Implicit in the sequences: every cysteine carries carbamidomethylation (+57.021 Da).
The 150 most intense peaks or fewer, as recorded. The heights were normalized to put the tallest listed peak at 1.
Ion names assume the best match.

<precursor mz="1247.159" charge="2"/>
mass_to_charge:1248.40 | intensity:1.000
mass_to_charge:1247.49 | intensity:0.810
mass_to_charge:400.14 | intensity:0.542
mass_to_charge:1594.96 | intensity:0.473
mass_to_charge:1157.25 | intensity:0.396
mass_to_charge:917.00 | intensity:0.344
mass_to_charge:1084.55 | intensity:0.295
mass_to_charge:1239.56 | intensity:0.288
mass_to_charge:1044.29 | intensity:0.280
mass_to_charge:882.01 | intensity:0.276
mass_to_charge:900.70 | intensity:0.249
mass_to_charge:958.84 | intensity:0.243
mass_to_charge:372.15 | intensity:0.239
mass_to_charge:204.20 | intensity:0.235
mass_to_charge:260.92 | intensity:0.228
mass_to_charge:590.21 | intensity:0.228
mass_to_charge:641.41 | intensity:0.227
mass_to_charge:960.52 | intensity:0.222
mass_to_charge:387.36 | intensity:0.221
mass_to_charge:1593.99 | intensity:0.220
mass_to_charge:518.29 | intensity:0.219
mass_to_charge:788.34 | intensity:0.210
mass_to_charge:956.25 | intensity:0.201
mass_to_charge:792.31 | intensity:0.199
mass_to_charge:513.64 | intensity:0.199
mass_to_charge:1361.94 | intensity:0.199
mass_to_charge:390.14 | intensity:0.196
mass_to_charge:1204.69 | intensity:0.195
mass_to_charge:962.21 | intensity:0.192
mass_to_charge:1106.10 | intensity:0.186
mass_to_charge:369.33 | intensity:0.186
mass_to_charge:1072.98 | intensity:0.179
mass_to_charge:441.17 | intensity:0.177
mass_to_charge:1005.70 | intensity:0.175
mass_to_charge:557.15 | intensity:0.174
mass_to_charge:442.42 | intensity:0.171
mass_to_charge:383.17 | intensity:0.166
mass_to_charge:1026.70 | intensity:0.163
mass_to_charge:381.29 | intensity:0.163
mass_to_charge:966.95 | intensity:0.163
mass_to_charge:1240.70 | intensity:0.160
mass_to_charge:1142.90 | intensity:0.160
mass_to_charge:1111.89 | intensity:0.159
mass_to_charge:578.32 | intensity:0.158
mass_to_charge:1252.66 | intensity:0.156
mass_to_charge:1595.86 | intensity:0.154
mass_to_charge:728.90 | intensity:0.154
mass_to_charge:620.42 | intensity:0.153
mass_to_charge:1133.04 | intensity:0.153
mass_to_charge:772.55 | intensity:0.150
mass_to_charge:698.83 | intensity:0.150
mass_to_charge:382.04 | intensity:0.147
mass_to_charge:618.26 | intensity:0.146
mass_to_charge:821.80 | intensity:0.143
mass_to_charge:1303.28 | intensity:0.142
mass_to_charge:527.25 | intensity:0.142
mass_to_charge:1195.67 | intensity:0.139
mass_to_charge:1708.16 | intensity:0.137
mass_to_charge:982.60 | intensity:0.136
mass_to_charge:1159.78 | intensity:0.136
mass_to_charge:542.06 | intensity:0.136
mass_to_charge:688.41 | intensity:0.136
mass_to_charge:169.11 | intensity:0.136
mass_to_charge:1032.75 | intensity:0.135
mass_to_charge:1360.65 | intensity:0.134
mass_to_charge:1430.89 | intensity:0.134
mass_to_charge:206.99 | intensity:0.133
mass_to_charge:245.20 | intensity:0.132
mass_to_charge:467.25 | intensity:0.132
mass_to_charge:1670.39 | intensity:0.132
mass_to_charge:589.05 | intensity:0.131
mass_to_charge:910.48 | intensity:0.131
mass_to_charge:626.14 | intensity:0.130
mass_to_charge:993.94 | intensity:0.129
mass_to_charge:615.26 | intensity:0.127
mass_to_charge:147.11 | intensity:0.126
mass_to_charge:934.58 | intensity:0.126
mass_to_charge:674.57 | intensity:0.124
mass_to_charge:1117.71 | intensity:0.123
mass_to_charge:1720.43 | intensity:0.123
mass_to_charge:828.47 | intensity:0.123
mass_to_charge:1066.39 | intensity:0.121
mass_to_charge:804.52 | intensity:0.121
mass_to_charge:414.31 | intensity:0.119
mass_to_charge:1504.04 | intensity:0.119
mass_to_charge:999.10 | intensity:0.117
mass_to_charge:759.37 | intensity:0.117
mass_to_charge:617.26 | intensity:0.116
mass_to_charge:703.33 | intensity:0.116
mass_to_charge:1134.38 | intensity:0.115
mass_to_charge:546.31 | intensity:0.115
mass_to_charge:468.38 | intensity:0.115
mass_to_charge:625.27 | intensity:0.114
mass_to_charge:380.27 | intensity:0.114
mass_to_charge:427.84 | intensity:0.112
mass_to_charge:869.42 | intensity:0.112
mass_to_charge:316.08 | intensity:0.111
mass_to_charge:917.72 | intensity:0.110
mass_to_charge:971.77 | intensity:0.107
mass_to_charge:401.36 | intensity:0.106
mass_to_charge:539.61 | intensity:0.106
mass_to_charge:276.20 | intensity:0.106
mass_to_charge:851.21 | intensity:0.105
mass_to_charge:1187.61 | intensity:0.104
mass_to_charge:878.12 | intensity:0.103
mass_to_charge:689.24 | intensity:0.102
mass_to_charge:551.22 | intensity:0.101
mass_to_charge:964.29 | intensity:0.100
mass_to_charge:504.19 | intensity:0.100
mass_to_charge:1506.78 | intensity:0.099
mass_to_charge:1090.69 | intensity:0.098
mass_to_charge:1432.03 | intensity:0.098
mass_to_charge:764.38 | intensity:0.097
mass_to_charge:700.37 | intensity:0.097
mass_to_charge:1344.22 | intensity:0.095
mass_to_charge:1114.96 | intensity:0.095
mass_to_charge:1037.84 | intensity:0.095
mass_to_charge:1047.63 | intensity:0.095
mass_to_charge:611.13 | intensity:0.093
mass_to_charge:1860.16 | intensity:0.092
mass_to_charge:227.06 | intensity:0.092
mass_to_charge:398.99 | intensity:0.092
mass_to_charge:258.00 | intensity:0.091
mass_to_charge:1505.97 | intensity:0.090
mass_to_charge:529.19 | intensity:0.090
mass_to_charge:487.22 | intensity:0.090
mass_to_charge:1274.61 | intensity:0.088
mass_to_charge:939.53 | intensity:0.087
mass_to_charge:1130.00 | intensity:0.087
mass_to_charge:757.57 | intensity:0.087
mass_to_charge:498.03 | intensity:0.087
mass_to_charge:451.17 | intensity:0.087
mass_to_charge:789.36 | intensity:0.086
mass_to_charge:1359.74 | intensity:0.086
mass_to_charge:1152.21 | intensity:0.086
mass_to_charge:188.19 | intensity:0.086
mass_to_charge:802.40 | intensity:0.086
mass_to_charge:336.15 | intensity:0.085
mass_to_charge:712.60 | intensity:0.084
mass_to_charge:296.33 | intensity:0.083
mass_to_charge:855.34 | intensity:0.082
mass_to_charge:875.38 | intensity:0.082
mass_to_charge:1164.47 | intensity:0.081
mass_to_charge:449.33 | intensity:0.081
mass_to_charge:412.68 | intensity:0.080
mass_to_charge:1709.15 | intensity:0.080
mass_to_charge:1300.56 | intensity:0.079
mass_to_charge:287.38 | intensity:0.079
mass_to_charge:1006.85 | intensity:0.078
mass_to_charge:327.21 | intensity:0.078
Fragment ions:
147.11  y1 +K
204.20  y2 +G
400.14  y4 +PV
513.64  y5 +L
641.41  y6 +K
1032.75  y9 +YLD
1359.74  y13
1430.89  y14 +A
1593.99  y15 +Y
260.92  b2 +ME
390.14  b3 +E
518.29  b4 +Q
617.26  b5 +V
688.41  b6 +A
900.70  b8 +VI
372.15  b3-H2O
759.37  a7
1432.03  y14+i
Best hit: MEEQVAVIYAGVNGYLDKLPVGK, 0.99
Modifications: none
Explained intensity: 15%
Bonds covered: 14 of 22
From protein: ATP synthase subunit alpha (atpA, A9W2R3)
Location: 438-460

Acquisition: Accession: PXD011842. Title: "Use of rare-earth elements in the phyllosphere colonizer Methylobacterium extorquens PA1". The sample was sourced from Methylorubrum extorquens PA1. Sample details: strain: PA1; material: bacterial cells. Proteolysis was carried out with trypsin. The spectra come from Orbitrap Fusion, and fragmentation was by HCD. The fragment scans are low resolution (about ±0.5 m/z).